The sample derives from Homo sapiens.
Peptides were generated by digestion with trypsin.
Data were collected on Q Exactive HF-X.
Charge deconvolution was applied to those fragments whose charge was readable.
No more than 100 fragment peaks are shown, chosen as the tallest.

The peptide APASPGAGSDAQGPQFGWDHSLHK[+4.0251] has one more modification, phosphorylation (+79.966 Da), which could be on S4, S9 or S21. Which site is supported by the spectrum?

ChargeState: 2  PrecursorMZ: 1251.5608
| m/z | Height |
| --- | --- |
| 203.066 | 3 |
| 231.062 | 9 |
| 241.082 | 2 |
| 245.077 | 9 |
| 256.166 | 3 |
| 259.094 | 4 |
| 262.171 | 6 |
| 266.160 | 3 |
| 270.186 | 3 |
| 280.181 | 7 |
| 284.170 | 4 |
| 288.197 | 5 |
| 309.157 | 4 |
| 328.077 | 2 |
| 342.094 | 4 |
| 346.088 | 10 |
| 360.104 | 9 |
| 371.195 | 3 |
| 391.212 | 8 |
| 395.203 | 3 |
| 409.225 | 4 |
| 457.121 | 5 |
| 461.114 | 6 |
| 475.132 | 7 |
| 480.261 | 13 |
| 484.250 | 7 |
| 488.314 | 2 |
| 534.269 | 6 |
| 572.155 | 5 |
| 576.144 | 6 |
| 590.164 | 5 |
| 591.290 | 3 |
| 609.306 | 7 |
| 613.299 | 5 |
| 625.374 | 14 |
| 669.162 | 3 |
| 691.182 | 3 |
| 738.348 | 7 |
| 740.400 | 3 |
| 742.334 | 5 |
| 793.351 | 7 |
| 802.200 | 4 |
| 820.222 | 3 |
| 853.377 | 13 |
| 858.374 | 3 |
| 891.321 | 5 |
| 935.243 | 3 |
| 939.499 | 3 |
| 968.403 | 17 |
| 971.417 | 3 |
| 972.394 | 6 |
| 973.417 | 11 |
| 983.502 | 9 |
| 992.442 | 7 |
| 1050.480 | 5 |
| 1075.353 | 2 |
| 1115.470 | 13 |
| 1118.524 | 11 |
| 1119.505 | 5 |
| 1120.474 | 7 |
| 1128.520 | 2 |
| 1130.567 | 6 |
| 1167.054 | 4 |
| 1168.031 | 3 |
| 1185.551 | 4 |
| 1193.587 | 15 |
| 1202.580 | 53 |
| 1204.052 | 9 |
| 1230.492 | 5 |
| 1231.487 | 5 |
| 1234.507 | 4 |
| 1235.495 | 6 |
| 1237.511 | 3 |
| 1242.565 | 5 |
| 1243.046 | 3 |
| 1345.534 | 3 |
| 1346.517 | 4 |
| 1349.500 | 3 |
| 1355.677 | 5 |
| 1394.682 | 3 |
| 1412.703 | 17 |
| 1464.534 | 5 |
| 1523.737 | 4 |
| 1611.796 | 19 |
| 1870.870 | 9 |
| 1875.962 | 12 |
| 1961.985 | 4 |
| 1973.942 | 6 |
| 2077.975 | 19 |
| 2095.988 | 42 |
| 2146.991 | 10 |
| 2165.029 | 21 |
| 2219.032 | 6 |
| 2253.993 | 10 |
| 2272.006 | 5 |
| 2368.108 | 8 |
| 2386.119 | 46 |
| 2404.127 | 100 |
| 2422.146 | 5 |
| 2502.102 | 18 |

Checked against y17+ at 1870.870 and y20+ at 2095.988: S4 fits, no fit for S9. With the modification on S4 there is a fit to y12+ at 1412.703, y14+ at 1611.796 and y20+ at 2095.988; with it on S21 there is not. The modification is assigned to S4: APAS[+79.9663]PGAGSDAQGPQFGWDHSLHK[+4.0251].

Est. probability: 99%
Fragment ions: 270.186 -> y2-H2O+, 288.197 -> y2+, 309.157 -> b4-H3PO4+, 488.314 -> y4+, 534.269 -> b7-H3PO4+, 591.290 -> b8-H3PO4+, 625.374 -> y5+, 740.400 -> y6+, 793.351 -> b10-H3PO4+, 891.321 -> b10+, 983.502 -> y8+, 992.442 -> b12-H3PO4+, 1118.524 -> y22-H3PO4++, 1130.567 -> y9+, 1167.054 -> y23-H3PO4++, 1202.580 -> p-H3PO4++, 1242.565 -> p-H2O++, 1243.046 -> p-NH3++, 1355.677 -> y11+, 1394.682 -> y12-H2O+, 1412.703 -> y12+, 1523.737 -> y13-NH3+, 1611.796 -> y14+, 1870.870 -> y17+, 2077.975 -> y20-H2O+, 2095.988 -> y20+, 2165.029 -> y21-H3PO4+, 2253.993 -> b23-H3PO4+, 2502.102 -> p+